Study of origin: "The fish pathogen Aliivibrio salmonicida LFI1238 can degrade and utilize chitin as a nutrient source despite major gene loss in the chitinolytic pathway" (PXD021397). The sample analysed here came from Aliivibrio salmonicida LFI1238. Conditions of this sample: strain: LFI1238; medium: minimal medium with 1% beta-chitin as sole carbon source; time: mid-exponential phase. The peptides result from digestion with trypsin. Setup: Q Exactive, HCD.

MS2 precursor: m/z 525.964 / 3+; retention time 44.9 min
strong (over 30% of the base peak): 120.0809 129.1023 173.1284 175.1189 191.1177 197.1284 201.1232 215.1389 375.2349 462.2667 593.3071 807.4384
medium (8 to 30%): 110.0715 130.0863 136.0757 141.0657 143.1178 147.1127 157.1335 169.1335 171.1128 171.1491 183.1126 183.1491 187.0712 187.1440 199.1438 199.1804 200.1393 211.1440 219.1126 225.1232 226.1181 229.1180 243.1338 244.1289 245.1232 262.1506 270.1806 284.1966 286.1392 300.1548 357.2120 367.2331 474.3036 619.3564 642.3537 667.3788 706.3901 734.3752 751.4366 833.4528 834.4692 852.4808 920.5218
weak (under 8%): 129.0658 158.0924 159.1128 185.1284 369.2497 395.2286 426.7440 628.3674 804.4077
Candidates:
* ELGLDKITLMSLSR	0.99
Monoisotopic mass: 1574.8702 Da
Matched intensity: 42%
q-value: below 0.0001
From protein: Soluble lytic murein transglycosylase (slt, B6EGC8)
Protein positions: 489-502
Neutral mass: 1574.870 Da
Stretches of unproven order: E1-L2, L4-K6
Fragment annotation:
| m/z | ion |
|---|---|
| 462.27 | y4 |
| 593.31 | y5 |
| 215.14 | a2 |
| 807.44 | y7 |
| 175.12 | y1 |
| 375.23 | y3 |
| 706.39 | y6 |
| 286.14 | int GLD |
| 225.12 | b2-18 |
| 920.52 | y8 |
| 262.15 | y2 |
| 245.12 | y2-17 |
| 751.44 | b7-18 |
| 852.48 | b8-18 |
| 357.21 | int LDK |
| 300.15 | b3 |
| 667.38 | y12^2+ |
| 243.13 | b2 |
| 284.20 | int LGL |
| 395.23 | b4-18 |
| 426.74 | b8-18^2+ |
| 158.09 | y1-17 |